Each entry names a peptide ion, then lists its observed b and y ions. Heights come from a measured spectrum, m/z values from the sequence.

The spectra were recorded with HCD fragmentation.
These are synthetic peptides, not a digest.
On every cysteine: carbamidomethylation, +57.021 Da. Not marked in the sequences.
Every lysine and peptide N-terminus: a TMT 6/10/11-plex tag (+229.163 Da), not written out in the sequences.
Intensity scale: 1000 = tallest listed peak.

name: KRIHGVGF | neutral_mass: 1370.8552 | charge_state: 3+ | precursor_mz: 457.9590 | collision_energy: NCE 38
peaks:
166.086; 1000 "y1"
223.108; 518 "y2"
294.218; 72 "b1²⁺"
372.268; 253 "b2²⁺"
428.810; 96 "b3²⁺"
497.340; 289 "b4²⁺"
516.257; 72 "y5"
525.850; 904 "b5²⁺"
575.385; 181 "b6²⁺"
603.895; 289 "b7²⁺"
$$$$

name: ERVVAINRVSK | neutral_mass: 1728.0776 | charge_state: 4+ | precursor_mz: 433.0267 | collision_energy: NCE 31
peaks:
258.161; 500 "b2²⁺"
389.910; 250 "b8³⁺"
449.290; 250 "b6²⁺"
463.308; 750 "y2"
473.306; 250 "y6²⁺"
508.824; 1000 "y7²⁺"
558.359; 250 "y8²⁺"
607.893; 250 "y9²⁺"
$$$$

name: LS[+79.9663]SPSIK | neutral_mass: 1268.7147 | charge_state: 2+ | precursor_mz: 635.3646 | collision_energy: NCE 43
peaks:
337.226; 10 "y4²⁺"
343.254; 600 "b1"
376.276; 1000 "y1"
510.253; 20 "b2"
576.392; 140 "y3"
673.445; 630 "y4"
760.477; 200 "y5"
$$$$

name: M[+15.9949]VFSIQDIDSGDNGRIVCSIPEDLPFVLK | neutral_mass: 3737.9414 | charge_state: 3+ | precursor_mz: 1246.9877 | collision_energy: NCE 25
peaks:
376.276; 237 "y1"
377.206; 79 "b1"
476.274; 105 "b2"
489.360; 145 "y2"
623.342; 53 "b3"
643.882; 66 "y9²⁺"
832.549; 237 "y5"
945.633; 829 "y6"
951.517; 53 "b6"
1047.030; 79 "b17²⁺"
1066.544; 290 "b7"
1093.614; 855 "y17²⁺"
1170.562; 66 "b19²⁺"
1179.628; 118 "b8"
1223.154; 1000 "y20²⁺"
1280.668; 118 "y21²⁺"
1286.756; 487 "y9"
1294.655; 487 "b9"
1337.210; 382 "y22²⁺"
1340.151; 79 "b22²⁺"
1394.723; 79 "y23²⁺"
1397.665; 855 "b23²⁺"
1454.207; 197 "b24²⁺"
1458.752; 79 "y24²⁺"
1553.735; 276 "b12"
1625.802; 92 "b27²⁺"
1681.879; 66 "y28²⁺"
1682.344; 132 "b28²⁺"
$$$$

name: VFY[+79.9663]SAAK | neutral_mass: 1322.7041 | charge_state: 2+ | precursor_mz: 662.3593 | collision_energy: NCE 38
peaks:
329.239; 880 "b1"
376.276; 1000 "y1"
447.313; 340 "y2"
476.307; 340 "b2"
518.350; 200 "y3"
605.382; 340 "y4"
719.337; 160 "b3"
806.369; 140 "b4"
848.412; 230 "y5"
877.406; 200 "b5"
948.443; 220 "b6"
995.480; 500 "y6"
$$$$

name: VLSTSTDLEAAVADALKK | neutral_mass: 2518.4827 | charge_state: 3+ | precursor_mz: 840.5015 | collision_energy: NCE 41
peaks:
329.239; 770 "b1"
376.276; 440 "y1"
442.323; 400 "b2"
459.331; 690 "y4²⁺"
529.355; 210 "b3"
552.363; 150 "y6²⁺"
630.402; 210 "b4"
672.934; 150 "y9²⁺"
717.434; 230 "b5"
733.534; 210 "y2"
846.618; 120 "y3"
917.655; 320 "y4"
933.509; 1000 "b7"
1032.682; 120 "y5"
1046.593; 200 "b8"
1103.719; 330 "y6"
1202.787; 130 "y7"
1344.861; 110 "y9"
$$$$